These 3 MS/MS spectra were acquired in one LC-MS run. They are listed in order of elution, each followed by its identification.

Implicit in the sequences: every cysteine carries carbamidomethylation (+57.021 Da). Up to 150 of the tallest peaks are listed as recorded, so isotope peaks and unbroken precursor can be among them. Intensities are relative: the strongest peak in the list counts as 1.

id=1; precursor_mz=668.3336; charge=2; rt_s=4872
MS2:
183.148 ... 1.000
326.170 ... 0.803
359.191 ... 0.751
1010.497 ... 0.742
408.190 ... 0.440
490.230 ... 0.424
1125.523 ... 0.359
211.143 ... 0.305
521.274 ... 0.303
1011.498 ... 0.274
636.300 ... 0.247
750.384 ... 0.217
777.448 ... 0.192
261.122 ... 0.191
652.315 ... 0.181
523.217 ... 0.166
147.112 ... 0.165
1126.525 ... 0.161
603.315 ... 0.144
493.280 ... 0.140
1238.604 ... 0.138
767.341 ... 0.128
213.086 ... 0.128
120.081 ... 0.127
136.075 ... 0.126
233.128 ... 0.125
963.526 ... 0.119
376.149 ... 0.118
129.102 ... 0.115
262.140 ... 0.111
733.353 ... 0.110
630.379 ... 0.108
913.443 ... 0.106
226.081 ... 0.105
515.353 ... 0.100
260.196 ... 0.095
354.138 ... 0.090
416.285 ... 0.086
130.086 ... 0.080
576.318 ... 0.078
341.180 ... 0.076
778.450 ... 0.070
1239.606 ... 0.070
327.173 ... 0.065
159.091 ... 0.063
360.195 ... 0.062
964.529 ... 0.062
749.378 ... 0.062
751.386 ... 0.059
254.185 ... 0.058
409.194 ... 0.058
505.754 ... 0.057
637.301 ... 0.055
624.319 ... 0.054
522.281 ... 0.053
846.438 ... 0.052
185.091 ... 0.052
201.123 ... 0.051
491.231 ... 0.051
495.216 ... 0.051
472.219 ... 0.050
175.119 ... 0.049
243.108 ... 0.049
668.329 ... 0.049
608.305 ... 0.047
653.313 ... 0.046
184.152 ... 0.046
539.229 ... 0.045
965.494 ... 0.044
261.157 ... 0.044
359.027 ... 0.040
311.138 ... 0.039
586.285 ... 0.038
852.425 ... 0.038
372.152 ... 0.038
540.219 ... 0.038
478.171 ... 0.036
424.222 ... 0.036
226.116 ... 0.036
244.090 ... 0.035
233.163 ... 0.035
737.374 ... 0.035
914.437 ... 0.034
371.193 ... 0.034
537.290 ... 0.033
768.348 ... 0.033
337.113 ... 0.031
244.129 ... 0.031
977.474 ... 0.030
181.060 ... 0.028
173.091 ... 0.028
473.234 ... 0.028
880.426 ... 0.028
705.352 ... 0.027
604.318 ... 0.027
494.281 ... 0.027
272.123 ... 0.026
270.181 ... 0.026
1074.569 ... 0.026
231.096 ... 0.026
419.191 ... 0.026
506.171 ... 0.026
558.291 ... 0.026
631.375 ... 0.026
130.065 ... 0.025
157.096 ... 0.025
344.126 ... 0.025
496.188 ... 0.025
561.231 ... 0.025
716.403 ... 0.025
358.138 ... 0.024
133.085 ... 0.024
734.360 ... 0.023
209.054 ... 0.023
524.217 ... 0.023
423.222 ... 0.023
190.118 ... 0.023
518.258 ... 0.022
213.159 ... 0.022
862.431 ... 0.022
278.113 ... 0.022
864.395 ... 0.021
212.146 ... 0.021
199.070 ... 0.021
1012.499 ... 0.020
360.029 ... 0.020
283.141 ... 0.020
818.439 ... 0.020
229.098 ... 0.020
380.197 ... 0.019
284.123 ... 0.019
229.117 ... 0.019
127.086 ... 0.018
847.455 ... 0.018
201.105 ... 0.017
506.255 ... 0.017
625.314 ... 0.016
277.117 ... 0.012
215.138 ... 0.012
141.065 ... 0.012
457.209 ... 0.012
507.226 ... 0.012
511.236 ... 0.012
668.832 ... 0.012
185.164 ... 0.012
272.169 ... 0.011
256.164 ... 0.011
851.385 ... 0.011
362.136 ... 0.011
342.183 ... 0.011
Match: PLDPYFIMPDK, 0.99
Annotated peaks: F immonium at 120.081, y_1-H2O at 129.102, y_1-NH3 at 130.086, Y immonium at 136.075, y_1 at 147.112, a_2 at 183.148, a_2 13C at 184.152, DP-CO internal at 185.091, MP-CO internal at 201.105, LD-CO internal at 201.123, b_2 at 211.143, b_2 13C at 212.146, DP internal at 213.086, MP internal at 229.098, LD internal at 229.117, PY-CO internal at 233.128, FI-CO internal at 233.163, y_2-H2O at 244.129, PY internal at 261.122, FI internal at 261.157, y_2 at 262.140, YF-CO internal at 283.141, YF internal at 311.138, b_3 at 326.170, b_3 13C at 327.173, y_3-H2O at 341.180, IMP internal at 342.183, MPD internal at 344.126, y_3 at 359.191, y_3 13C at 360.195, DPY internal at 376.149, PYF internal at 408.190, PYF internal 13C at 409.194, b_4 at 423.222, YFI internal at 424.222, IMPD internal at 457.209, y_4-H2O at 472.219, y_4 at 490.230, y_4 13C at 491.231, y_8^2 at 505.754, y_8^2 13C at 506.255, PYFI internal at 521.274, PYFI internal 13C at 522.281, DPYF internal at 523.217, DPYF internal 13C at 524.217, a_5 at 558.291, b_5 at 586.285, y_5 at 603.315, y_5 13C at 604.318, PYFIM internal at 652.315, PYFIM internal 13C at 653.313, precursor^2 at 668.329, precursor^2 13C at 668.832, b_6 at 733.353, b_6 13C at 734.360, y_6 at 750.384, y_6 13C at 751.386, a_7 at 818.439, b_7 at 846.438, y_7 at 913.443, b_8 at 977.474, y_8 at 1010.497, y_8 13C at 1011.498, y_8 13C2 at 1012.499, y_9 at 1125.523, y_9 13C at 1126.525, y_10 at 1238.604, y_10 13C at 1239.606

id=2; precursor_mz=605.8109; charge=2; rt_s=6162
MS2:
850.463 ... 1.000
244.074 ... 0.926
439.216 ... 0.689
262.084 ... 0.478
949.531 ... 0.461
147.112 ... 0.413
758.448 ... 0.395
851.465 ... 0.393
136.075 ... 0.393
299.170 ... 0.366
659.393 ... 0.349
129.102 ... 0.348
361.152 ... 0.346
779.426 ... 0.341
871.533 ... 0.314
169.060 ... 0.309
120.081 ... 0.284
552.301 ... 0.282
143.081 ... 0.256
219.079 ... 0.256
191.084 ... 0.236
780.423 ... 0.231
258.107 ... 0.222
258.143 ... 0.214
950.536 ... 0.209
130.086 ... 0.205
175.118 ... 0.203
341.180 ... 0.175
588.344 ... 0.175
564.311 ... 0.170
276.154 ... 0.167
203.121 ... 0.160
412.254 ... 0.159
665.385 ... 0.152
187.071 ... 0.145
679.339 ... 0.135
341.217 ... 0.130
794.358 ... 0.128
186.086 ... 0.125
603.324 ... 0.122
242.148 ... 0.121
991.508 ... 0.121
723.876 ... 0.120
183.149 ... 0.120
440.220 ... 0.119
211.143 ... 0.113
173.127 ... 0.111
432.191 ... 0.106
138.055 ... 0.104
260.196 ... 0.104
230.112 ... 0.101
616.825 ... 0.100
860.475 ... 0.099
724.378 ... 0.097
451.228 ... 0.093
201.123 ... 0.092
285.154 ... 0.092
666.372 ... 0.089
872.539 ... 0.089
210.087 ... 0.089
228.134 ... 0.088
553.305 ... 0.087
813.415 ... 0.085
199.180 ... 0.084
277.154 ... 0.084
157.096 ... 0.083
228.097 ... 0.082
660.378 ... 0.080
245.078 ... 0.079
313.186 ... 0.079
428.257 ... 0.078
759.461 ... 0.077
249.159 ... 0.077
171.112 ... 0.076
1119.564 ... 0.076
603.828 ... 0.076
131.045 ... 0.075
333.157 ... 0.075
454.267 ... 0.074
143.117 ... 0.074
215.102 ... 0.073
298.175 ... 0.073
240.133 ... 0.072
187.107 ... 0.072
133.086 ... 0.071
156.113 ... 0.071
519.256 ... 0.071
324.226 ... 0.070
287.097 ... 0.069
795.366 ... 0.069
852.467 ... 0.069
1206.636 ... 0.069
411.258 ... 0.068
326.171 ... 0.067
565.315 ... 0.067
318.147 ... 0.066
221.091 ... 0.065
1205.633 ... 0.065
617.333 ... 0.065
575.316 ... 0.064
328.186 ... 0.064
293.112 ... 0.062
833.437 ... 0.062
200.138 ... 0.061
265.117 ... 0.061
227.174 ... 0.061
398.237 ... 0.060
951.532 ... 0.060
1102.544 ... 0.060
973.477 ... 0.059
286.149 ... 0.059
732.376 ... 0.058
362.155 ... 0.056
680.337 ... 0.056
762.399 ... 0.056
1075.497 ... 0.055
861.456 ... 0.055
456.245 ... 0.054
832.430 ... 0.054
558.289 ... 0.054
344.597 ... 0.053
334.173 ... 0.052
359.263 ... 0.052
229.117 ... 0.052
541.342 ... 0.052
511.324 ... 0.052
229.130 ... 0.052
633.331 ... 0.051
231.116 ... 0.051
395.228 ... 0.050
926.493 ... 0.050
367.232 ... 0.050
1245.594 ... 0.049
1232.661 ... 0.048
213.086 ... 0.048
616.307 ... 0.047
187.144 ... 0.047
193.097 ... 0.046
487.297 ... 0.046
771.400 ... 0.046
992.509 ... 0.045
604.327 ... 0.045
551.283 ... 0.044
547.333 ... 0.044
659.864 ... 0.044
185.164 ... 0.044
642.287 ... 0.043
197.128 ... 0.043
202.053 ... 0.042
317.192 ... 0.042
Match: [Carbamyl]-SMVANLLYEK, 0.90
Annotated peaks: y_1-H2O at 129.102, y_1-NH3 at 130.086, b_1 at 131.045, Y immonium at 136.075, y_1 at 147.112, b_2-H2O at 244.074, b_2-H2O 13C at 245.078, y_2-H2O at 258.143, b_2 at 262.084, y_2 at 276.154, VAN internal at 285.154, ANL internal at 299.170, a_3 at 333.157, NLL internal at 341.217, b_3 at 361.152, b_3 13C at 362.155, VANL internal at 398.237, ANLL internal at 412.254, b_4 at 432.191, y_3 at 439.216, y_3 13C at 440.220, y_4 at 552.301, y_4 13C at 553.305, b_6-NH3 at 642.287, y_5 at 665.385, y_6-NH3 at 762.399, y_6 at 779.426, y_6 13C at 780.423, y_7-NH3 at 833.437, y_7 at 850.463, y_7 13C at 851.465, y_7 13C2 at 852.467, y_8 at 949.531, y_8 13C at 950.536, y_8 13C2 at 951.532

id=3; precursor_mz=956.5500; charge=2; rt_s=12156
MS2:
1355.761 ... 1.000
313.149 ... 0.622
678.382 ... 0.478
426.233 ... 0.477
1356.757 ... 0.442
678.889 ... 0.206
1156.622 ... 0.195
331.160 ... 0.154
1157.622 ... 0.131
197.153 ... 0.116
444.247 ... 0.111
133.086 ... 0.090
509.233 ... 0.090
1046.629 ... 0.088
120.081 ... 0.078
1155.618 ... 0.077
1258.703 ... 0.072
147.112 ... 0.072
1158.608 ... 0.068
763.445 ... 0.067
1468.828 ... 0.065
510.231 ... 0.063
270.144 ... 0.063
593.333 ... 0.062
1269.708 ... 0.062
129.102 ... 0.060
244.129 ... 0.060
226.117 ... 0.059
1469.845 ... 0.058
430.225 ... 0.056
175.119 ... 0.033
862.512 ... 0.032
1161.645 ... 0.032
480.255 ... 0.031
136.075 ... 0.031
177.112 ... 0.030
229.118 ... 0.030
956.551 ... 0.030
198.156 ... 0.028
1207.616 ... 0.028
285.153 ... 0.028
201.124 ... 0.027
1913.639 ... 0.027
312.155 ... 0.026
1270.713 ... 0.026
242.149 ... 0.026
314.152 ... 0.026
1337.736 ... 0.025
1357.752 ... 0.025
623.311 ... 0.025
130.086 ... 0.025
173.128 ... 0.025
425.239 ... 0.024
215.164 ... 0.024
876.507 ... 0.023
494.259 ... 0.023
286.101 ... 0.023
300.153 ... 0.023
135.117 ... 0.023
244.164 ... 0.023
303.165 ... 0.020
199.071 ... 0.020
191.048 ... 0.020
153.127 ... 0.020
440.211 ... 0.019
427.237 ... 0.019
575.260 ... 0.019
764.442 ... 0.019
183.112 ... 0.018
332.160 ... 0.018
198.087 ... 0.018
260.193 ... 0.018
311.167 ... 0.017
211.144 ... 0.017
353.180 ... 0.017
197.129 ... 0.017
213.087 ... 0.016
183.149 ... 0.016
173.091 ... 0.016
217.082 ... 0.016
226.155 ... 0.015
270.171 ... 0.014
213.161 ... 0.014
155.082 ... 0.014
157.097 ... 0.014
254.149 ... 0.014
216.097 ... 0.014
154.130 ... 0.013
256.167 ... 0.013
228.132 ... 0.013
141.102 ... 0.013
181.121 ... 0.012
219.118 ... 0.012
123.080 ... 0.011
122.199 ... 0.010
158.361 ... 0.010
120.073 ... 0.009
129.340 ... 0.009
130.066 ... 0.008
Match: [Carbamyl]-SLSLLPPDALVGLITFGR, 0.90
Annotated peaks: F immonium at 120.081, VG-CO internal at 129.102, VG internal at 157.097, LS-CO internal at 173.128, y_1 at 175.119, LS-H2O internal at 183.112, LP-CO internal at 183.149, LS internal at 201.124, LP internal at 211.144, PD internal at 213.087, b_2-H2O at 226.117, b_2 at 244.129, DAL internal at 300.153, a_3 at 303.165, b_3-H2O at 313.149, b_3-H2O 13C at 314.152, b_3 at 331.160, b_3 13C at 332.160, b_4-H2O at 426.233, b_4-H2O 13C at 427.237, b_4 at 444.247, y_4 at 480.255, PPDAL internal at 494.259, y_5 at 593.333, y_13^2 at 678.382, y_13^2 13C at 678.889, y_7 at 763.445, y_7 13C at 764.442, y_8 at 862.512, precursor^2 at 956.551, y_10 at 1046.629, y_11 at 1161.645, y_12 at 1258.703, y_13-H2O at 1337.736, y_13 at 1355.761, y_13 13C at 1356.757, y_13 13C2 at 1357.752, y_14 at 1468.828

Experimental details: This one is from Homo sapiens. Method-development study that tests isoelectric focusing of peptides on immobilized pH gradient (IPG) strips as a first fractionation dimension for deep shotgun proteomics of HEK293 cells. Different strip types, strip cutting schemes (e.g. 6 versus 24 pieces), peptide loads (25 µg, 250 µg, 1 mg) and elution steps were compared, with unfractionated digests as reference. Sample details: run type: fraction series; strain: HEK293; material: cells; dose: 1 mg peptide; fraction: 01. Fragmentation mode: HCD.